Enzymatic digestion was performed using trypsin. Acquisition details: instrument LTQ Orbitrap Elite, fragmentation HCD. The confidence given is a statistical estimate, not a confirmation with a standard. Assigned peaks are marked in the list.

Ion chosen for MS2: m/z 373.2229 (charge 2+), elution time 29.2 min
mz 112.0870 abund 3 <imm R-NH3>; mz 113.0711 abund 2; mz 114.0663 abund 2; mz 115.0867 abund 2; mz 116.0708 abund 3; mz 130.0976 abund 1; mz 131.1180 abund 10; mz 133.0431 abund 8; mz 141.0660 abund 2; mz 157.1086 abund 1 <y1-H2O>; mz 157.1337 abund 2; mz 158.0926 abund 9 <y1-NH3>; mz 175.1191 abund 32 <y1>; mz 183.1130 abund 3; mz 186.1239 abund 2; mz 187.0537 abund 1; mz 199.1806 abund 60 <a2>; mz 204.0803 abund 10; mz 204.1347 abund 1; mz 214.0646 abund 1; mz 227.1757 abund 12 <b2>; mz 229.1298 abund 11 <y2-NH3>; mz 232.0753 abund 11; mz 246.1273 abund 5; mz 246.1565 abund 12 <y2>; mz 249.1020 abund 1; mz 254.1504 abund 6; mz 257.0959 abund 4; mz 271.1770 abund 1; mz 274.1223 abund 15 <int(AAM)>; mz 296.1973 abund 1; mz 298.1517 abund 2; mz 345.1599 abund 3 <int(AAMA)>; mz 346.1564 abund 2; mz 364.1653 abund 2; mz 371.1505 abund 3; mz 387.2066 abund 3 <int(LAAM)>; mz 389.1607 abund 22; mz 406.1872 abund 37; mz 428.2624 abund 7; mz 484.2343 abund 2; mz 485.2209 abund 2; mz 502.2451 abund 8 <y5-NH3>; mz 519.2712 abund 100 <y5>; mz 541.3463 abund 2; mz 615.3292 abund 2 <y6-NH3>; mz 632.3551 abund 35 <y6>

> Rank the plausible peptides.
LLAAMAR, 85% / none of these, 15%

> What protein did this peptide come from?
Oxysterol-binding protein-related protein 1 (Osbpl1a, Q91XL9), residues 24 to 30.

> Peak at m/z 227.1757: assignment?
The peak at m/z 227.1757 is b2: the first 2 residues (LL), charge 1+.

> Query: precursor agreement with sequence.
m/z (calc) = 373.2231; error = -0.5 ppm.